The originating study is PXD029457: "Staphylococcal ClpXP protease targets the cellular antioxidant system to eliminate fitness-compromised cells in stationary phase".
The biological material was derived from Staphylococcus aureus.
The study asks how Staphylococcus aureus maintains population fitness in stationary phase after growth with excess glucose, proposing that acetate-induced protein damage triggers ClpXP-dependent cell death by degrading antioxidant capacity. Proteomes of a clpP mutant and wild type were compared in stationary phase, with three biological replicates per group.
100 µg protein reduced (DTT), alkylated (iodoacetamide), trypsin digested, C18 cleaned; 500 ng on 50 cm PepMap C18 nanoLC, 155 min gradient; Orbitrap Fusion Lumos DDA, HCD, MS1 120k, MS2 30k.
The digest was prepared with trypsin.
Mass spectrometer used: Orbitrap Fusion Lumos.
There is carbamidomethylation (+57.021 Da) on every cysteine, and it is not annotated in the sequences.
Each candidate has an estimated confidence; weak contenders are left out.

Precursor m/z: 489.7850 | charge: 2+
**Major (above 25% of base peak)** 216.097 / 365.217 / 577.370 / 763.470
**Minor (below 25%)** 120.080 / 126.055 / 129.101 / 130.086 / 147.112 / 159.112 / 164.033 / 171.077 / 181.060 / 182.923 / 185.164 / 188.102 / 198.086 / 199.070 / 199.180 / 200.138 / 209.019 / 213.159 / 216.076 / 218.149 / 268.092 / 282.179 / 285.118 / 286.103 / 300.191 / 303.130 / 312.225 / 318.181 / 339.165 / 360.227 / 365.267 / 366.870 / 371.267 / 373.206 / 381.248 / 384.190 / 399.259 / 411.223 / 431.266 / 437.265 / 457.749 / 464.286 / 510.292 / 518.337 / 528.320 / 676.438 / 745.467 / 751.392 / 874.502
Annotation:
m/z 120.080: immonium F
m/z 129.101: y1-H2O
m/z 130.086: y1-NH3
m/z 147.112: y1
m/z 185.164: VL-CO internal
m/z 188.102: a2
m/z 198.086: b2-H2O
m/z 199.070: b2-NH3
m/z 200.138: y2-H2O
m/z 213.159: VL internal
m/z 216.097: b2
m/z 218.149: y2
m/z 282.179: SVL-H2O internal
m/z 285.118: b3-H2O
m/z 286.103: b3-NH3
m/z 300.191: SVL internal
m/z 303.130: b3
m/z 312.225: VLV internal
m/z 318.181: VFA internal
m/z 360.227: LVF internal
m/z 365.217: y3
m/z 384.190: b4-H2O
m/z 399.259: SVLV internal
m/z 431.266: LVFA internal
m/z 437.265: y8-H2O 2+
m/z 464.286: y4
m/z 577.370: y5
m/z 676.438: y6
m/z 763.470: y7
m/z 874.502: y8-NH3
Top candidate: SQSVLVFAK
How sure: 0.99
Alternative assignments: none close
Calculated monoisotopic mass: 977.5546 Da | Mass error: +0.9 ppm | Bond coverage: 7 of 8 | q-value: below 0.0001 | Source protein: Large ribosomal subunit protein uL1 (rplA, P66091) | Residues: 72-80 | Protein's organism: Staphylococcus aureus | Measured neutral mass: 977.555 Da